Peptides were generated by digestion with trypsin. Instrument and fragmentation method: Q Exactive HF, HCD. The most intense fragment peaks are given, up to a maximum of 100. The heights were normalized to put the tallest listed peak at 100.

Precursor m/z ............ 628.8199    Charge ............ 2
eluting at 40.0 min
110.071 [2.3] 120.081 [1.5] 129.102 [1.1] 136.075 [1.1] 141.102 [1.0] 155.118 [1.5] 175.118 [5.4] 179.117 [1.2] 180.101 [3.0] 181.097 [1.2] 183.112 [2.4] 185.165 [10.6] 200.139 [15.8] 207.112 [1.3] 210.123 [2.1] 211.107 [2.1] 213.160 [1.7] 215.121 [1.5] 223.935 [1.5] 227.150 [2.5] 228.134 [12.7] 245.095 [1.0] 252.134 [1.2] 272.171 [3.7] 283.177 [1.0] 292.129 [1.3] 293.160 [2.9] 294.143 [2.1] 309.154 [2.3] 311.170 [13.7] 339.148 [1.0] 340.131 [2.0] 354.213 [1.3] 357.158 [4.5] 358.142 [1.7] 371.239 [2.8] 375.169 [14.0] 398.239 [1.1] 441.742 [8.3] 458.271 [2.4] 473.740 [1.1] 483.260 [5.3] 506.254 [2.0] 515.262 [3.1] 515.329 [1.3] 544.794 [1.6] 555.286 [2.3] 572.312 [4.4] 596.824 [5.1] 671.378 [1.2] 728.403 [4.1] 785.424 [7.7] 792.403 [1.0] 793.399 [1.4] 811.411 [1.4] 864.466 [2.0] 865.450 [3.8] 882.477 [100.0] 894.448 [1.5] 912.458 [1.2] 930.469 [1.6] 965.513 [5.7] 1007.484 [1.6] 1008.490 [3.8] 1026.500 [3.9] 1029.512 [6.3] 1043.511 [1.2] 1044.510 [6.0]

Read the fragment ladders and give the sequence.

The precursor sits at m/z 628.8199 with charge 2+, so the neutral mass is 1255.625 Da.

y series, reading in from the C-terminus, initial value water plus a proton (19.018):
y1 175.118: +156.100 = R
y3 371.239: +196.121 = a gap (could be P + V, in either order)
y4 458.271: +87.032 = S
y5 572.312: +114.041 = N
y6 671.378: +99.066 = V
y7 728.403: +57.025 = G
y8 785.424: +57.021 = G
y9 882.477: +97.053 = P
y10 1029.512: +147.035 = M(+15.99)
The whole peptide (MH+) lies 227.12 above the last y ion, matching a gap (could be A + R, or L/I + N, or Q + V, in either order)

b ladder as read from the N-terminus, with a proton (1.007) as the base:
b2 228.134: +227.127 = a gap (could be A + R, or L/I + N, or Q + V, in either order)
b3 375.169: +147.035 = M(+15.99)

Combined: (227.127 Da)M(ox)PGGVNS(196.121 Da)R. These steps give only the mass of each gap.

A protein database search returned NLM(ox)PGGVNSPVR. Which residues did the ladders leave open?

NL accounts for the 227.127 gap (calc. 227.127).
PV accounts for the 196.121 gap (calc. 196.121).
The whole peptide comes to 1255.634 Da, against 1255.625 measured.

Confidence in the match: strong
Peak labels: y1 = 175.118 | y3 = 371.239 | y4 = 458.271 | y5 = 572.312 | y6 = 671.378 | y7 = 728.403 | y8 = 785.424 | y9 = 882.477 | y9++ = 441.742 | y10 = 1029.512 | y10++ = 515.262 | b2 = 228.134 | b3 = 375.169 | y3-NH3 = 354.213 | y5-NH3 = 555.286 | y9-H2O = 864.466 | y9-NH3 = 865.450 | y10-CH4SO = 965.513 | y10-CH4SO++ = 483.260 | y10-H2O++ = 506.254 | b2-H2O = 210.123 | b2-NH3 = 211.107 | b3-CH4SO = 311.170 | b3-H2O = 357.158 | b3-NH3 = 358.142 | a2 = 200.139 | prec-CH4SO++ = 596.824 | int(M(ox)P) = 245.095